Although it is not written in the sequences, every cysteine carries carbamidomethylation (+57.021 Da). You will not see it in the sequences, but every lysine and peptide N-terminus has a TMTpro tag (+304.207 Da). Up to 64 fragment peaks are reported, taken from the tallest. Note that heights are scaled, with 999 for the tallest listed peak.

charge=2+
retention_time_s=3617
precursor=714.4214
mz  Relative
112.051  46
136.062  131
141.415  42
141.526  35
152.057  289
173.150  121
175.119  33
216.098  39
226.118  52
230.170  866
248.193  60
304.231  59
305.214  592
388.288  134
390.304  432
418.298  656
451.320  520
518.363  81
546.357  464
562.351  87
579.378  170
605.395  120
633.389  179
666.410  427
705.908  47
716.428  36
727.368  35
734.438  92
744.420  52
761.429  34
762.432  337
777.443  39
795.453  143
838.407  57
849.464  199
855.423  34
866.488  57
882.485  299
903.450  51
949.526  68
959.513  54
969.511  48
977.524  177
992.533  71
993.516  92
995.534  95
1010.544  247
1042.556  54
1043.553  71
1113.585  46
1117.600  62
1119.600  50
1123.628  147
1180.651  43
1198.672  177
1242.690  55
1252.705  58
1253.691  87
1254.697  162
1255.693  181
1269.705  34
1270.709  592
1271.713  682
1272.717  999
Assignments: 451.32 = y1 | 579.38 = y2 | 666.41 = y3 | 795.45 = y4 | 882.49 = y5 | 1010.54 = y6 | 418.30 = b1 | 546.36 = b2 | 633.39 = b3 | 762.43 = b4 | 849.46 = b5 | 977.52 = b6 | 562.35 = y2-17 | 777.44 = y4-18 | 992.53 = y6-18 | 993.52 = y6-17 | 744.42 = b4-18 | 959.51 = b6-18 | 390.30 = a1 | 518.36 = a2 | 605.40 = a3 | 734.44 = a4 | 949.53 = a6 | 705.91 = parent-17^2 | 216.10 = int(QS) | 305.21 = intact tag
Peptide matches:
* LQSESQK - firm
PTMs: only the fixed ones
Backbone bonds with an ion: 6 of 6
Observed mass: 1426.828 Da

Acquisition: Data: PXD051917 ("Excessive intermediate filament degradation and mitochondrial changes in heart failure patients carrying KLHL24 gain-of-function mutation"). Source species: Homo sapiens. Protein cleavage by trypsin. Tandem mass spectra were obtained on Orbitrap Exploris 480 by means of HCD fragmentation.